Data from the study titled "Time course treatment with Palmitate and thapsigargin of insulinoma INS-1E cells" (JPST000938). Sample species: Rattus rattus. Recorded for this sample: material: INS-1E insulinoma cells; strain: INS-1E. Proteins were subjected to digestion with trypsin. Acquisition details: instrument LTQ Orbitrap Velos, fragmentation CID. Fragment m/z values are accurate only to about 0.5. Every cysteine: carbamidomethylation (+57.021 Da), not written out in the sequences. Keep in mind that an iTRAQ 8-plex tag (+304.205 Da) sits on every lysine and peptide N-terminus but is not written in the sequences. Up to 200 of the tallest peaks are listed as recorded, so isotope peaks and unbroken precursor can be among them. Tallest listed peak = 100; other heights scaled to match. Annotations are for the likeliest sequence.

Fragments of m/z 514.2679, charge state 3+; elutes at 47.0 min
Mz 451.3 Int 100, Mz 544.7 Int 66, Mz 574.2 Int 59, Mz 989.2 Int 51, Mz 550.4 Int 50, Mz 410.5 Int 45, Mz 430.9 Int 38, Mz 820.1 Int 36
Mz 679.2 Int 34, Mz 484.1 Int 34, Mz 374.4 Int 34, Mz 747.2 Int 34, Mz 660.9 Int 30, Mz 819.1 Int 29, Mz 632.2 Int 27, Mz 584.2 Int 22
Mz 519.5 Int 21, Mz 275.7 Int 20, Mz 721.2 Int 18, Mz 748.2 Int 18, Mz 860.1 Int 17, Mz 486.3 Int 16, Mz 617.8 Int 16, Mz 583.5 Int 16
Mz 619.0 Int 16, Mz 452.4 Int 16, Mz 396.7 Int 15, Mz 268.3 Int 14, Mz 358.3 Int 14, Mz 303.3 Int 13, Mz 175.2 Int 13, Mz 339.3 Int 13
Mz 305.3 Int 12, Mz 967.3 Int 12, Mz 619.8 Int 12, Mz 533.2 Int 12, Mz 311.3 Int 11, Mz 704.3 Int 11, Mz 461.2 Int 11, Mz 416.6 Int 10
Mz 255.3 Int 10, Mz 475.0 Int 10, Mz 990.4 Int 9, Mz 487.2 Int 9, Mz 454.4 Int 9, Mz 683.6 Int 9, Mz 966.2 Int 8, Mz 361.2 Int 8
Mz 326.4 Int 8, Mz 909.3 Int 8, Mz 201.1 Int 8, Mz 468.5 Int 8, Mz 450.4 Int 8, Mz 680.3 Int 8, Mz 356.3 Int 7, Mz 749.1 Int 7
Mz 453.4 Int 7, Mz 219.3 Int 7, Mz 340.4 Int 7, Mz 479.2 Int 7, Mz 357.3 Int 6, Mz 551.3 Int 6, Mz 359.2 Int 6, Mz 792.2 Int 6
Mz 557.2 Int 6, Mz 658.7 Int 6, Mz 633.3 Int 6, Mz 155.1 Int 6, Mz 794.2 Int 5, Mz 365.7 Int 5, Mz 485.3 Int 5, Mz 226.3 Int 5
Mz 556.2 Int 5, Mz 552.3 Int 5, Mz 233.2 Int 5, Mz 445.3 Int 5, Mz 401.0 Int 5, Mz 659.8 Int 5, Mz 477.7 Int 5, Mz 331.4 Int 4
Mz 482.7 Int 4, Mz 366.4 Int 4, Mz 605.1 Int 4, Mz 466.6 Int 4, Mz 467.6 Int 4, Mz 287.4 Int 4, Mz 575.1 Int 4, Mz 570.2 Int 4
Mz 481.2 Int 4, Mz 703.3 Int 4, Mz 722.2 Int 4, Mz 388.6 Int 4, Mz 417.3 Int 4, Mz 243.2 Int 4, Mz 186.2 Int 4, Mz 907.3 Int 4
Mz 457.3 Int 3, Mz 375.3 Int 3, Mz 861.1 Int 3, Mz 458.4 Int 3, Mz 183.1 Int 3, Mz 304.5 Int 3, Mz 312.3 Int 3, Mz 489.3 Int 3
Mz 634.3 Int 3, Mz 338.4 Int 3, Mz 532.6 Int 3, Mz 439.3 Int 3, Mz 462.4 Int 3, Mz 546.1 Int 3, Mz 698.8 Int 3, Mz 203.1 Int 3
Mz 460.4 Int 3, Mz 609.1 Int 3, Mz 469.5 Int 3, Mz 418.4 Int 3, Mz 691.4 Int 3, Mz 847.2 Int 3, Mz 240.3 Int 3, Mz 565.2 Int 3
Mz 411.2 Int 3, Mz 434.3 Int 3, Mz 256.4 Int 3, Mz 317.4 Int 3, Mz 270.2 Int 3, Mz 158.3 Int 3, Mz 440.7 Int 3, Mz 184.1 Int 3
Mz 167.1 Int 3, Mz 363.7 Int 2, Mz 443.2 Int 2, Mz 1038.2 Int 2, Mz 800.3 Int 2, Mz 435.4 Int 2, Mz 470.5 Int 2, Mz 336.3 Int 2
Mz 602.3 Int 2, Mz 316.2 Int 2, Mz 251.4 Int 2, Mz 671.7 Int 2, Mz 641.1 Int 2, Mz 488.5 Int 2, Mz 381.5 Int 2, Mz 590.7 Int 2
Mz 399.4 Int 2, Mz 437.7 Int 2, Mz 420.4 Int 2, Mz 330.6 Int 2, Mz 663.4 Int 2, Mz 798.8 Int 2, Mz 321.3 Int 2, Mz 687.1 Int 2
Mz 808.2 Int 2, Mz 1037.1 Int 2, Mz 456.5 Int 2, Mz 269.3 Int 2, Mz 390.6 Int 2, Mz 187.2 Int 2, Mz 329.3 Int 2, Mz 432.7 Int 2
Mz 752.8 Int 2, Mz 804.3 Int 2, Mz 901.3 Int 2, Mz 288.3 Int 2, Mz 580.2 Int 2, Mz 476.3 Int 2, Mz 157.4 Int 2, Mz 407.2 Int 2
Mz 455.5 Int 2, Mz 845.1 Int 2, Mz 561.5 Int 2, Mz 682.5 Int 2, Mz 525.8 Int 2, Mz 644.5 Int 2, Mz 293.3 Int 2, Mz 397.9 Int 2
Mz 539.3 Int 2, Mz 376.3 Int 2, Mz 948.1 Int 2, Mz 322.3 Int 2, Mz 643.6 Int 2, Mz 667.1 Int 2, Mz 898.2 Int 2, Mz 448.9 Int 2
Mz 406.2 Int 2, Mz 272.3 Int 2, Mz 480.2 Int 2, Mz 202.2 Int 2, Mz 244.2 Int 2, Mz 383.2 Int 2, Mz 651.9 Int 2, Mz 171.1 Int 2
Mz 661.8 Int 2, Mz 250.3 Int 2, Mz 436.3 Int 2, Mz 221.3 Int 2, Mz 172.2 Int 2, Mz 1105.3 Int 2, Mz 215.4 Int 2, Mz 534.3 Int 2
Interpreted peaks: y1 175.2; y2 303.3; y6++ 361.2; y3 374.4; y3 isotope 375.3; y7++ 396.7; b5++ 410.5; y8++ 454.4; b6++ 484.1; b7++ 519.5; y5 574.2; y5 isotope 575.1; b8++ 584.2; y6 721.2; y6 isotope 722.2; y7 792.2; b5 820.1; y8 907.3; b6 967.3
Best match: SLEDAFAEAQR (high)
Modifications: only the fixed ones; Formula: C59[13C]7H105N18[15N]O23; Calculated monoisotopic mass: 1539.7836 Da; Precursor error: -1.1 ppm; Backbone bonds with an ion: 8 of 10; Residues the ladder does not order: S1-E3